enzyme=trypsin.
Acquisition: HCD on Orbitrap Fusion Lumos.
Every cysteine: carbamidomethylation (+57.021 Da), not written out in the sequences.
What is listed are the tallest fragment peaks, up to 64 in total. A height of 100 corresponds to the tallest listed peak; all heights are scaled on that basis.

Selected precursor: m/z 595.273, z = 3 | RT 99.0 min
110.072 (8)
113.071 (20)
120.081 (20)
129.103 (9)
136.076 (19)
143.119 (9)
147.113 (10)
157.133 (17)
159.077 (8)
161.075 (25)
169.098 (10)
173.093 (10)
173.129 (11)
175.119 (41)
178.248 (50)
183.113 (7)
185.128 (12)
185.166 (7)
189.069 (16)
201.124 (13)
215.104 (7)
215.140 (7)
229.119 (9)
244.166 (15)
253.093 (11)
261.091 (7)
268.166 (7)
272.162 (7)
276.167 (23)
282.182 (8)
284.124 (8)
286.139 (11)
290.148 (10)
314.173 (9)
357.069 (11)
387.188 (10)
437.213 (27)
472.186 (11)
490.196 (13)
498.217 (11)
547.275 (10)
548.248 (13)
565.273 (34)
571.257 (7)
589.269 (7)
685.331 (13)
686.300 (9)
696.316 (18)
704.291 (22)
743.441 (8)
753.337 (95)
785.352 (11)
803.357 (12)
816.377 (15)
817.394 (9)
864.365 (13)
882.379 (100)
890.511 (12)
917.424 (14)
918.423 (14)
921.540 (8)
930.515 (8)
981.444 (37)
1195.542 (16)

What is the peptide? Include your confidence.
GMETAVDVVEGMQFDR
Confidence in the match: 99%

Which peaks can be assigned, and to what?
120.081 (F immonium); 161.075 (a2+); 173.093 (int(TA)); 175.119 (y1+); 189.069 (b2+); 201.124 (int(VE-CO)); 215.104 (int(VD)); 229.119 (int(VE)); 261.091 (int(ME)); 272.162 (int(TAV)); 286.139 (int(AVD)); 290.148 (y2+); 314.173 (int(VDV)); 387.188 (int(TAVD)); 437.213 (y3+); 472.186 (b5-H2O+); 490.196 (b5+); 548.248 (y4-NH3+); 565.273 (y4+); 571.257 (b6-H2O+); 589.269 (b6+); 696.316 (y5+); 704.291 (b7+); 753.337 (y6+); 785.352 (b8-H2O+); 803.357 (b8+); 864.365 (y7-H2O+); 882.379 (y7+); 981.444 (y8+); 1195.542 (y10+)

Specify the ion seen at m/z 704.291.
The peak at m/z 704.291 comes from b7+, that is, the first 7 residues (GMETAVD), charge 1+.

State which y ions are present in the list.
y1, y2, y3, y4, y5, y6, y7, y8 and y10.

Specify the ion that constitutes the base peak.
The signal at m/z 882.379 corresponds to y7+, namely the last 7 residues (EGMQFDR), charge 1+.

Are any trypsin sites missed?
No missed cleavages.